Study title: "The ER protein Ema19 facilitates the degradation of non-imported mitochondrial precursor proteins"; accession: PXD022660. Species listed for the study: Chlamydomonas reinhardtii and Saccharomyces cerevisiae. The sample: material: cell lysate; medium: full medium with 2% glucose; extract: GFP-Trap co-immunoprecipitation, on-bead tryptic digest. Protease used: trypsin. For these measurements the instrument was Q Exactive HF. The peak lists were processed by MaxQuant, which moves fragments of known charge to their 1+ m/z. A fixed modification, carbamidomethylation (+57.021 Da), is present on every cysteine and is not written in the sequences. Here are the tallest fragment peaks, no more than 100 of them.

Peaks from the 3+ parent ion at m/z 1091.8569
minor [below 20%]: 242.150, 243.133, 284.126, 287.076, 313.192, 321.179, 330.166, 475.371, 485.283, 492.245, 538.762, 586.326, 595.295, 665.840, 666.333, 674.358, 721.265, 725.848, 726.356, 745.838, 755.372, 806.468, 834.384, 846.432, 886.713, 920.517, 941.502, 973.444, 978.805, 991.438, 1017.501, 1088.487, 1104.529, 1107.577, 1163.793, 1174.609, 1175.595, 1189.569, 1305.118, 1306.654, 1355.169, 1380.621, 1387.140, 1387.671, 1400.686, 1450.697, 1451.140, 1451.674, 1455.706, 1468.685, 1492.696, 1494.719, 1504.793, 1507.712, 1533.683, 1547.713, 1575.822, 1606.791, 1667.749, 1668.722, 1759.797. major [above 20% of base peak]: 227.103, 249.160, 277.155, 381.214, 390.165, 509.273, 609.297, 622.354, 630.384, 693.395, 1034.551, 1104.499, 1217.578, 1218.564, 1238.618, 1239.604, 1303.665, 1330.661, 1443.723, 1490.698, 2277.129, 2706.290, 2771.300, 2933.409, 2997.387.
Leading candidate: YLPEYSEDNRLLICGPDGM[Oxidation]NNLALQYAK
Match confidence: 99%
Alternatives: none found
Modified residues: oxidation on M19
Chemical formula: C143H221N37O47S2
Bond coverage: 15 of 27
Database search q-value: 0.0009
From protein: Plasma membrane-associated coenzyme Q6 reductase PGA3 (PGA3, Q12746)
Observed mass: 3272.549 Da
Stretches of unproven order: Y1-L2, P3-E4, Y5-D8, N9-L11, P16-D17, G18-M19, Y26-K28
Fragment annotation:
381.214 y3
509.273 y4
622.354 y5
693.395 y6
806.468 y7
920.517 y8
1034.551 y9
1238.618 y11
1450.697 y13
725.848 y13(2+)
1507.712 y14
1667.749 y15
834.384 y15(2+)
2277.129 y20
2771.300 y24
2997.387 y26
277.155 b2
1380.621 b11
1606.791 b13
492.245 y4-NH3
1443.723 y14-CH4SO
1490.698 y14-NH3
745.838 y14-NH3(2+)
2933.409 y26-CH4SO
249.160 a2
390.165 PEY internal
721.265 PEYSED internal
726.356 y13(2+) M+1